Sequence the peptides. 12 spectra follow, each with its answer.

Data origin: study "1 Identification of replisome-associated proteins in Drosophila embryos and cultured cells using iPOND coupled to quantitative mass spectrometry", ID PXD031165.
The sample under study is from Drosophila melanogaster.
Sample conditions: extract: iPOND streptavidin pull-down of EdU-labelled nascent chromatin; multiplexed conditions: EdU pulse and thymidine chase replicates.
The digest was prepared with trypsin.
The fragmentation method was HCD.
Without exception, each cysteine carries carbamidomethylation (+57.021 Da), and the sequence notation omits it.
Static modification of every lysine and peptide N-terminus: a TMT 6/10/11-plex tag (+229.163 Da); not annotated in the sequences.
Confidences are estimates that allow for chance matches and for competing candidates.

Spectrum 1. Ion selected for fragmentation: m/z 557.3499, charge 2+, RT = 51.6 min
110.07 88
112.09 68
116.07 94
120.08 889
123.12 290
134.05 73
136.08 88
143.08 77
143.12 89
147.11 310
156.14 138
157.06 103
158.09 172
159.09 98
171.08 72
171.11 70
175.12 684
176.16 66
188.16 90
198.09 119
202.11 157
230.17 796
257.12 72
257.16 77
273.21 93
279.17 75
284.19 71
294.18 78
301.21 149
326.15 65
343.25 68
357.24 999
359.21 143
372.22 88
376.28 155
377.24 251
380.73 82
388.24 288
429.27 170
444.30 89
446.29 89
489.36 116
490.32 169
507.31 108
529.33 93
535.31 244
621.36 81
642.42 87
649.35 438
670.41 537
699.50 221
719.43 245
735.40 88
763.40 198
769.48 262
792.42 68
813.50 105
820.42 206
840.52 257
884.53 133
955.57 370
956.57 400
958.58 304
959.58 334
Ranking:
* AQQLVAVR (0.99)
Precursor neutral mass: 1112.685 Da
Peaks accounted for: 230.17 = intact tag, 175.12 = y1, 670.41 = b4, 769.48 = b5, 840.52 = b6, 158.09 = y1-NH3, 429.27 = b2, 301.21 = b1, 813.50 = y7, 273.21 = a1, 529.33 = a3, 642.42 = a4, 257.16 = y2-NH3, 112.09 = immonium R-NH3

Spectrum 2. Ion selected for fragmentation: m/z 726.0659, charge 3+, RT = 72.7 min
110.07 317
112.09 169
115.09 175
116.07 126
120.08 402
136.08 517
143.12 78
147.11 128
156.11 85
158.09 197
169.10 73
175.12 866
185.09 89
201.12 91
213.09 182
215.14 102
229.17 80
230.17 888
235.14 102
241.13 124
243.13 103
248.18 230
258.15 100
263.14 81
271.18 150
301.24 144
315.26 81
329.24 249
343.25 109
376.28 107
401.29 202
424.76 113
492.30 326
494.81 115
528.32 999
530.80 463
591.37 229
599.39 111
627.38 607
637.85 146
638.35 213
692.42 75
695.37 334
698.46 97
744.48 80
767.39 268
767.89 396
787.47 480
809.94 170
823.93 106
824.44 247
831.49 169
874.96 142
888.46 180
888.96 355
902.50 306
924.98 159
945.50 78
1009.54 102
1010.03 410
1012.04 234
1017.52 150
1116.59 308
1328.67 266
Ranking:
* VYVTRPDVDDSGLELLR (0.99)
Precursor neutral mass: 2175.176 Da
Peaks accounted for: 230.17 = intact tag, 175.12 = y1, 136.08 = immonium Y, 787.47 = y7, 530.80 = b7(2+), 767.89 = b12(2+) isotope, 888.96 = b14(2+) isotope, 695.37 = b10(2+), 492.30 = b2, 1116.59 = y10, 902.50 = y8, 767.39 = b12(2+), 1328.67 = y12, 329.24 = b1, 591.37 = b3, 638.35 = b9(2+) isotope, 401.29 = y3, 158.09 = y1-NH3, 213.09 = int PD, 888.46 = b14(2+), 112.09 = immonium R-NH3, 831.49 = b5-NH3, 271.18 = y2-NH3, 1017.52 = y9, 637.85 = b9(2+), 301.24 = a1, 424.76 = b5(2+), 823.93 = b13(2+), 243.13 = int LE, 215.14 = int LE-CO, 235.14 = int YV-CO, 258.15 = int SGL, 201.12 = int VT, 185.09 = int PD-CO, 263.14 = int YV, 692.42 = b4

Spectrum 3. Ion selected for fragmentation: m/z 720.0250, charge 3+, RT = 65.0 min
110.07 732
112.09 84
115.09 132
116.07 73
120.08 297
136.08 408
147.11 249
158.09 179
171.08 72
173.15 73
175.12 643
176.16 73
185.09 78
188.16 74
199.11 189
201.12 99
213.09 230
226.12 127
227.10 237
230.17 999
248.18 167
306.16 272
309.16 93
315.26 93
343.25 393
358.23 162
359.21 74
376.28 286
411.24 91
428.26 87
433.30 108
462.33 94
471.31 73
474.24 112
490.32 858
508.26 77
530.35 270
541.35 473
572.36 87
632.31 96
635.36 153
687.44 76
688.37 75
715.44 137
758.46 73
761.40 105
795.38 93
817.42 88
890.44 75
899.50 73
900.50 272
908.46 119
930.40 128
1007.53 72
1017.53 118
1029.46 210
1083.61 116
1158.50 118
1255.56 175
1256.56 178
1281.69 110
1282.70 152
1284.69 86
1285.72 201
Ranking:
* SLEEETVNHEGVLADMR (0.90)
Precursor neutral mass: 2157.053 Da
Peaks accounted for: 230.17 = intact tag, 110.07 = immonium H, 175.12 = y1, 306.16 = y2, 158.09 = y1-NH3, 1017.53 = b7, 761.40 = y7, 817.42 = b5, 112.09 = immonium R-NH3, 890.44 = y8, 688.37 = b4

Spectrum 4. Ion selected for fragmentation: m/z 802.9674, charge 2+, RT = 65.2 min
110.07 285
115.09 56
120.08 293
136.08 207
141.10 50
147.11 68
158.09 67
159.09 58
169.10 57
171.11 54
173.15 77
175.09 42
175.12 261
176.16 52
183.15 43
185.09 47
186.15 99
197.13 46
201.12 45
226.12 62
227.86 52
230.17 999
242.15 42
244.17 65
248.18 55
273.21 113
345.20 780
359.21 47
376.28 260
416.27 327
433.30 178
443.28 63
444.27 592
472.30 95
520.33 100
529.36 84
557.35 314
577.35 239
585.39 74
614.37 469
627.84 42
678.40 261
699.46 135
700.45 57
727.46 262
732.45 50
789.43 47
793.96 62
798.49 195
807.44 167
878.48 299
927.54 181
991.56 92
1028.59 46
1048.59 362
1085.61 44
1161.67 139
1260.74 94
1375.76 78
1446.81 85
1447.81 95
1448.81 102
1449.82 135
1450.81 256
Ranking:
* DVIGLAETGSGK (0.99)
Precursor neutral mass: 1603.920 Da
Peaks accounted for: 230.17 = intact tag, 345.20 = b1, 444.27 = b2, 614.37 = b4, 1048.59 = y9, 416.27 = a2, 557.35 = b3, 878.48 = y7, 727.46 = b5, 678.40 = y5, 376.28 = y1, 577.35 = y4, 798.49 = b6, 927.54 = b7, 433.30 = y2, 807.44 = y6, 1161.67 = y10, 699.46 = a5, 520.33 = y3, 1260.74 = y11, 991.56 = y8, 529.36 = a3, 793.96 = precursor-H2O(2+), 171.11 = int IG, 789.43 = y6-H2O, 1028.59 = b8, 1085.61 = b9, 242.15 = int GLA

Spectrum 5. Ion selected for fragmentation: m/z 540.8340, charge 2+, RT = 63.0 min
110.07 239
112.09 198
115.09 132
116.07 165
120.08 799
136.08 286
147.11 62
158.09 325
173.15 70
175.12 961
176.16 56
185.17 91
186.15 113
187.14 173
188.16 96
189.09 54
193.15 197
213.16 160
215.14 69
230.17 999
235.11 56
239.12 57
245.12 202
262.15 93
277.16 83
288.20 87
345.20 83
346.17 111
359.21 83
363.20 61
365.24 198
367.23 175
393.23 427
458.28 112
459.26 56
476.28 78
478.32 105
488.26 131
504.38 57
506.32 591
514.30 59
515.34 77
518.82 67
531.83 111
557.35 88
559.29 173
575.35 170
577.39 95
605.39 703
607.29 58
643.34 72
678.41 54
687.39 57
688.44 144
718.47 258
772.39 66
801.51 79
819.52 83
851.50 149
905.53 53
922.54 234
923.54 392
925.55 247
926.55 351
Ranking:
* YIVLTSR (0.99)
Precursor neutral mass: 1079.653 Da
Peaks accounted for: 230.17 = intact tag, 175.12 = y1, 605.39 = b3, 506.32 = b2, 393.23 = b1, 158.09 = y1-NH3, 136.08 = immonium Y, 718.47 = b4, 245.12 = y2-NH3, 112.09 = immonium R-NH3, 365.24 = a1, 187.14 = int LT-CO, 575.35 = y5, 213.16 = int IV, 688.44 = y6, 346.17 = y3-NH3, 531.83 = precursor-H2O(2+), 478.32 = a2, 577.39 = a3, 262.15 = y2, 185.17 = int IV-CO, 819.52 = b5, 801.51 = b5-H2O, 476.28 = y4, 215.14 = int LT, 363.20 = y3, 459.26 = y4-NH3, 189.09 = int TS

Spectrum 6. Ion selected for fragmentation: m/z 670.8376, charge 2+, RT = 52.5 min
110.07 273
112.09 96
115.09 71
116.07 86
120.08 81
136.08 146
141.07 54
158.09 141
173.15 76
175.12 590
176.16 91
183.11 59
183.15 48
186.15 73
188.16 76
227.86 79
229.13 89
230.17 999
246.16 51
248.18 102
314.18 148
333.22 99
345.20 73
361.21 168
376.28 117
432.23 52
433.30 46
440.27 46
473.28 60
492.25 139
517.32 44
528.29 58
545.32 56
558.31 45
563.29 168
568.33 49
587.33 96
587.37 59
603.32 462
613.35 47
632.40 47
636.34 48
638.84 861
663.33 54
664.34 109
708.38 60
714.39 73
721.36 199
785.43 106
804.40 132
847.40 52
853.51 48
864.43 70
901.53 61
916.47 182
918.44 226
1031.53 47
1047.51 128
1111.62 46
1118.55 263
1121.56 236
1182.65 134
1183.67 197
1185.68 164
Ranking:
* MMATGM(ox)NIAR (0.99)
Precursor neutral mass: 1339.661 Da
Peaks accounted for: 230.17 = intact tag, 638.84 = precursor-CH4SO(2+), 175.12 = y1, 918.44 = b7-CH4SO, 721.36 = b5, 916.47 = y9-CH4SO, 361.21 = b1, 563.29 = b3, 158.09 = y1-NH3, 492.25 = b2, 804.40 = b6-CH4SO, 664.34 = b4, 785.43 = y8-CH4SO, 333.22 = a1, 112.09 = immonium R-NH3, 229.13 = y2-NH3, 714.39 = y7-CH4SO, 473.28 = y4, 246.16 = y2, 636.34 = a4, 1031.53 = b8-CH4SO, 613.35 = y6-CH4SO

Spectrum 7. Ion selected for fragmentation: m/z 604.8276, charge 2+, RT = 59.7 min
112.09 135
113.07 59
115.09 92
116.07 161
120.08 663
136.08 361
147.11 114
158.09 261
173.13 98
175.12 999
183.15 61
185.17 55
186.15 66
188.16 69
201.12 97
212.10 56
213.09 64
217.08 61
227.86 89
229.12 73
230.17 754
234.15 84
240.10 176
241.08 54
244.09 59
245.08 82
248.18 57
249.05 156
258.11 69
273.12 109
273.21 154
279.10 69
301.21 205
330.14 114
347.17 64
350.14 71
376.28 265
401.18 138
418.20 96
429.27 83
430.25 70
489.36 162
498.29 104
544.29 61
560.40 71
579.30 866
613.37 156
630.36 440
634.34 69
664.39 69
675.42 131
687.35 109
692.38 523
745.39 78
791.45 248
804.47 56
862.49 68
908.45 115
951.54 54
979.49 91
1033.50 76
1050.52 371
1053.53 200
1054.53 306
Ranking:
* AYDLVAGDR (0.99)
Precursor neutral mass: 1207.641 Da
Peaks accounted for: 175.12 = y1, 579.30 = b3, 230.17 = intact tag, 692.38 = b4, 630.36 = y6, 136.08 = immonium Y, 158.09 = y1-NH3, 791.45 = b5, 301.21 = b1, 273.21 = a1, 401.18 = y4-NH3, 112.09 = immonium R-NH3, 908.45 = y8, 330.14 = y3-NH3, 273.12 = y2-NH3, 201.12 = int DL-CO, 418.20 = y4, 745.39 = y7, 229.12 = int DL, 279.10 = int YD, 664.39 = a4, 862.49 = b6, 347.17 = y3, 244.09 = int AGD

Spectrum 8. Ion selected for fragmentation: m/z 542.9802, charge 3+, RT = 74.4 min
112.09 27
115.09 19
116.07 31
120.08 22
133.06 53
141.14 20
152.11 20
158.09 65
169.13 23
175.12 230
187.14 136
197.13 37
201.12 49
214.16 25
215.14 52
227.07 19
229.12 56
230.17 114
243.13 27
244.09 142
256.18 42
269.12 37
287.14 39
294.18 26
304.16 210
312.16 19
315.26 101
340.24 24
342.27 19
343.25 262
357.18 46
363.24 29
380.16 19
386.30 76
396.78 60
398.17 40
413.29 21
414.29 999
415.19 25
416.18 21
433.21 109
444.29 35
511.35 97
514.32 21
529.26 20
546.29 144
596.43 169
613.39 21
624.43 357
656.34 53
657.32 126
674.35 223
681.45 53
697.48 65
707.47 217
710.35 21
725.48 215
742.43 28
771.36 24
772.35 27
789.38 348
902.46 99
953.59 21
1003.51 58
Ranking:
* LAPLTIDQLEER (0.99)
Precursor neutral mass: 1625.919 Da
Peaks accounted for: 414.29 = b2, 624.43 = b4, 789.38 = y6, 343.25 = b1, 175.12 = y1, 674.35 = y5, 707.47 = b5-H2O, 725.48 = b5, 304.16 = y2, 596.43 = a4, 546.29 = y4, 244.09 = int DQ, 187.14 = int LT-CO, 657.32 = y5-NH3, 230.17 = intact tag, 433.21 = y3, 315.26 = a1, 902.46 = y7, 511.35 = b3, 386.30 = a2, 158.09 = y1-NH3, 697.48 = a5, 1003.51 = y8, 229.12 = int ID, 656.34 = y5-H2O, 215.14 = int LT, 201.12 = int ID-CO, 357.18 = int IDQ, 287.14 = y2-NH3, 197.13 = int LT-H2O, 772.35 = y6-NH3, 243.13 = int LE, 112.09 = immonium R-NH3, 415.19 = y3-H2O, 771.36 = y6-H2O, 416.18 = y3-NH3, 953.59 = b7, 529.26 = y4-NH3

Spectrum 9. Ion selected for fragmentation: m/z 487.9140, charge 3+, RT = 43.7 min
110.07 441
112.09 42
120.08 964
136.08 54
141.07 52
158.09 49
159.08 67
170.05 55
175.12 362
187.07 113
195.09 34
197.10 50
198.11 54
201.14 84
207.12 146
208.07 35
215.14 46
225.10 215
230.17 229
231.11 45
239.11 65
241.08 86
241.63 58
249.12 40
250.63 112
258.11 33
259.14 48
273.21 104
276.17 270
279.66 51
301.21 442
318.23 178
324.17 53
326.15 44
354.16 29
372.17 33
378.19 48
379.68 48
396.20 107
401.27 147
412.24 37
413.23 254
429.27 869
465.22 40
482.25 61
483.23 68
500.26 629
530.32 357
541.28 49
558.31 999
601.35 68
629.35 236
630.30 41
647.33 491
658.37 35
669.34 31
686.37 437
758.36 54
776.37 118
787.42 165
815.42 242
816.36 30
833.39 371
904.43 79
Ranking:
* AQEAGEFSHTR (0.99)
Precursor neutral mass: 1460.720 Da
Peaks accounted for: 558.31 = b3, 120.08 = immonium F, 429.27 = b2, 500.26 = y4, 647.33 = y5, 301.21 = b1, 110.07 = immonium H, 686.37 = b5, 833.39 = y7, 175.12 = y1, 530.32 = a3, 276.17 = y2, 413.23 = y3, 815.42 = b6, 629.35 = b4, 230.17 = intact tag, 225.10 = int SH, 787.42 = a6, 401.27 = a2, 207.12 = y3(2+), 776.37 = y6, 187.07 = int GE, 250.63 = y4(2+), 396.20 = y3-NH3, 273.21 = a1, 904.43 = y8, 483.23 = y4-NH3, 601.35 = a4, 159.08 = int GE-CO, 239.11 = int HT, 482.25 = y4-H2O, 241.63 = y4-H2O(2+), 758.36 = y6-H2O, 198.11 = y3-H2O(2+), 324.17 = y5(2+), 197.10 = int SH-CO, 541.28 = b3-NH3, 158.09 = y1-NH3, 259.14 = y2-NH3, 379.68 = y6-H2O(2+), 326.15 = int SHT, 112.09 = immonium R-NH3, 630.30 = y5-NH3, 412.24 = b2-NH3, 658.37 = a5, 258.11 = int QE, 372.17 = int FSH, 669.34 = b5-NH3, 354.16 = int FSH-H2O

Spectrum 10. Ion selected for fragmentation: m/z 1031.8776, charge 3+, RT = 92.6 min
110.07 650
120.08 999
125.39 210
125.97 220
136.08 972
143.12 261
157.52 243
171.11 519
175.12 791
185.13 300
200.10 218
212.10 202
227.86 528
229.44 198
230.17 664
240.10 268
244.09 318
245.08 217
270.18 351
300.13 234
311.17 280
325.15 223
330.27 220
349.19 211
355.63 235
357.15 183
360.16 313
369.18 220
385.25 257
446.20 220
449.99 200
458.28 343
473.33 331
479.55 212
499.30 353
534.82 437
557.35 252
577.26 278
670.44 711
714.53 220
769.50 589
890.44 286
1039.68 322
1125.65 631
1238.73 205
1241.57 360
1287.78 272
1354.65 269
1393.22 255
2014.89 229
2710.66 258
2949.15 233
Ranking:
* LDVLVNNAGIIETGTIETTSLEQYDR (0.90)
Precursor neutral mass: 3092.611 Da
Peaks accounted for: 136.08 = immonium Y, 175.12 = y1, 670.44 = b4, 230.17 = intact tag, 1125.65 = b9, 769.50 = b5, 1241.57 = y10, 458.28 = b2, 1354.65 = y11, 557.35 = b3, 300.13 = int NNA, 1238.73 = b10, 357.15 = int NNAG

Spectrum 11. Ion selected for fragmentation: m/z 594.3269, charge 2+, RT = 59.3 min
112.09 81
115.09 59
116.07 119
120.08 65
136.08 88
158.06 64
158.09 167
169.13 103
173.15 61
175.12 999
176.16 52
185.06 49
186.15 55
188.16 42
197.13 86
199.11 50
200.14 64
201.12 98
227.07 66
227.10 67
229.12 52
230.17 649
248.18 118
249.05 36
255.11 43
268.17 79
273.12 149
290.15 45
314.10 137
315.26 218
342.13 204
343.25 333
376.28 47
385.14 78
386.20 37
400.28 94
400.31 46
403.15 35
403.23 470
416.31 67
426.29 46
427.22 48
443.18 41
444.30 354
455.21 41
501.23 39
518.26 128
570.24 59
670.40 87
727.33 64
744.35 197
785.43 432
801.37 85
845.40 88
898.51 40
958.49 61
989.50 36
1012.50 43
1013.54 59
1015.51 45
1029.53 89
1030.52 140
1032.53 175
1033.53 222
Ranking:
* LTPEDIDR (0.99)
Precursor neutral mass: 1186.639 Da
Peaks accounted for: 175.12 = y1, 230.17 = intact tag, 403.23 = y3, 785.43 = b5, 444.30 = b2, 343.25 = b1, 315.26 = a1, 342.13 = int PED, 744.35 = y6, 158.09 = y1-NH3, 273.12 = y2-NH3, 518.26 = y4, 201.12 = int DI-CO, 845.40 = y7, 670.40 = b4, 112.09 = immonium R-NH3, 227.10 = int PE, 416.31 = a2, 727.33 = y6-NH3, 570.24 = int PEDID, 1013.54 = b7, 229.12 = int DI, 199.11 = int TP, 426.29 = b2-H2O, 290.15 = y2, 443.18 = int TPED, 455.21 = int PEDI, 898.51 = b6, 501.23 = y4-NH3, 386.20 = y3-NH3

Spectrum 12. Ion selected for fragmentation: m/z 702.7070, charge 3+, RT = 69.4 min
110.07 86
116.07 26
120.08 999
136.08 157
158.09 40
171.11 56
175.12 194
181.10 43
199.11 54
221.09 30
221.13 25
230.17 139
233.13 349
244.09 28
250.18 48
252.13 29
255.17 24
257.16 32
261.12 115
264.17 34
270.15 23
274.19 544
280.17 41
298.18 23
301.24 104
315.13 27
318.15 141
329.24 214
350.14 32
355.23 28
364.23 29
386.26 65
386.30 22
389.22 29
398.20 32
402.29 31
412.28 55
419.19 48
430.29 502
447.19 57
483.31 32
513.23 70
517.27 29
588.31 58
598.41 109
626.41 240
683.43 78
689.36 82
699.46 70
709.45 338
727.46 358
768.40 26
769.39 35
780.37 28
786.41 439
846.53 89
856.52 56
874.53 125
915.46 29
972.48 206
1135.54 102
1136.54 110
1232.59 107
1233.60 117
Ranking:
* VTPVTFPYGEPTAQDVR (0.99)
Precursor neutral mass: 2105.099 Da
Peaks accounted for: 120.08 = immonium F, 274.19 = y2, 430.29 = b2, 786.41 = y7, 727.46 = b5, 233.13 = int PY-CO, 709.45 = b5-H2O, 626.41 = b4, 329.24 = b1, 972.48 = y9, 175.12 = y1, 136.08 = immonium Y, 318.15 = int PYG, 230.17 = intact tag, 874.53 = b6, 1233.60 = y11 isotope, 261.12 = int PY, 1136.54 = y10 isotope, 598.41 = a4, 1232.59 = y11, 301.24 = a1, 1135.54 = y10, 846.53 = a6, 689.36 = y6, 699.46 = a5, 513.23 = int PTAQD, 588.31 = y5, 447.19 = int PYGE, 171.11 = int TP-CO, 856.52 = b6-H2O, 412.28 = b2-H2O, 199.11 = int TP, 181.10 = int TP-H2O, 280.17 = int TPV-H2O, 158.09 = y1-NH3, 769.39 = y7-NH3, 350.14 = int YGE, 398.20 = int PTAQ, 257.16 = y2-NH3, 402.29 = a2, 221.09 = int YG, 517.27 = y4, 252.13 = int PTA-H2O, 915.46 = y8, 389.22 = y3, 244.09 = int QD, 315.13 = int AQD, 768.40 = y7-H2O, 270.15 = int PTA, 298.18 = int TPV